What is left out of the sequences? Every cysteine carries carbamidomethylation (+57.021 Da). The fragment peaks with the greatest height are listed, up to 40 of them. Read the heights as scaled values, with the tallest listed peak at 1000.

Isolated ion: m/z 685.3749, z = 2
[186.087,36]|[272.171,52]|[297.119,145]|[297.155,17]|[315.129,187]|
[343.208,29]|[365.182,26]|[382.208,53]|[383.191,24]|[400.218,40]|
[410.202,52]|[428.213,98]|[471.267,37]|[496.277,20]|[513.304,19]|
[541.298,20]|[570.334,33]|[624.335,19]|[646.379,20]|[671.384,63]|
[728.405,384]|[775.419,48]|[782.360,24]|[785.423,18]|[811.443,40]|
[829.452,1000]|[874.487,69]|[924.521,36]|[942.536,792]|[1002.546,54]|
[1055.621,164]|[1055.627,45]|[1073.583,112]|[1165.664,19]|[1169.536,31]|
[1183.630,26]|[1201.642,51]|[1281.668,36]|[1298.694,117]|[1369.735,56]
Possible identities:
1. EGQIITGTVQAPR | probable
Modifications: none; Theoretical neutral mass: 1368.7361 Da; Error: -0.6 ppm; Share of listed intensity explained: 81%; Bonds covered: 9 of 12
Labelled peaks: internal GQ 186.09, y2 272.17, b3-H2O 297.12, internal QAP 297.16, b3 315.13, y3 343.21, a4 400.22, b4-H2O 410.20, b4 428.21, y4 471.27, a5 513.30, b5 541.30, y5 570.33, b6-H2O 624.34, y6 671.38, y7 728.41, y8-H2O 811.44, y8 829.45, y9-H2O 924.52, y9 942.54, y10 1055.62, y11-H2O 1165.66, parent 1369.74

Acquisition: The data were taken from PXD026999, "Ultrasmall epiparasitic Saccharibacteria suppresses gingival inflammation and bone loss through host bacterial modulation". The sample under study is from Schaalia odontolytica. The sample: material: cell wall; medium: brain heart infusion (BHI) broth; time: 24 h growth; extract: mutanolysin-released cell wall proteins. Cleavage enzyme: trypsin. The mass spectrometer used for acquisition was Orbitrap Fusion.